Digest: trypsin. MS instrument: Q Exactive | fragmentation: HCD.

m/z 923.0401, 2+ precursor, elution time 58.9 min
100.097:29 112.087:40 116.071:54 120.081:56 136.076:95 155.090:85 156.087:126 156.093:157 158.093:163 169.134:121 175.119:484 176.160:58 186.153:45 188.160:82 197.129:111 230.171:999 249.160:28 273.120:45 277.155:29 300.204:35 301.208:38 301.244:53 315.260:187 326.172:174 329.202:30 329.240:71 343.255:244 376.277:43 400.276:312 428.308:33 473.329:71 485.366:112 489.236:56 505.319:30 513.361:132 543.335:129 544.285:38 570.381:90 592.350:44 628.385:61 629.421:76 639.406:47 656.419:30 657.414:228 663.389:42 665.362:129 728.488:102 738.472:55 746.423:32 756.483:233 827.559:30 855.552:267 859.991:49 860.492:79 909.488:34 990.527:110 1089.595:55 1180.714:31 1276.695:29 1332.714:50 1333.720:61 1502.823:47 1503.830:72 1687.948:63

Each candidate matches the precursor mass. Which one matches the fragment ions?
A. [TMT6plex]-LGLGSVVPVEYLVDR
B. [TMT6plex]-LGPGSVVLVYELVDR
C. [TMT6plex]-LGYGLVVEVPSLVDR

A.

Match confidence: high
Ions assigned: 112.087 -> imm(R-NH3); 136.076 -> imm(Y); 158.093 -> y1-NH3; 169.134 -> int. VP-CO; 175.119 -> y1; 197.129 -> int. VP; 230.171 -> intact tag; 249.160 -> int. YL-CO; 273.120 -> y2-NH3; 277.155 -> int. YL; 315.260 -> a1; 326.172 -> int. PVE; 343.255 -> b1; 400.276 -> b2; 485.366 -> a3; 489.236 -> int. PVEY; 513.361 -> b3; 570.381 -> b4; 629.421 -> a5; 639.406 -> b5-H2O; 657.414 -> b5; 665.362 -> y5; 728.488 -> a6; 738.472 -> b6-H2O; 756.483 -> b6; 827.559 -> a7; 855.552 -> b7; 990.527 -> y8; 1089.595 -> y9; 1180.714 -> b10; 1332.714 -> y12; 1333.720 -> y12 13C; 1502.823 -> y14; 1503.830 -> y14 13C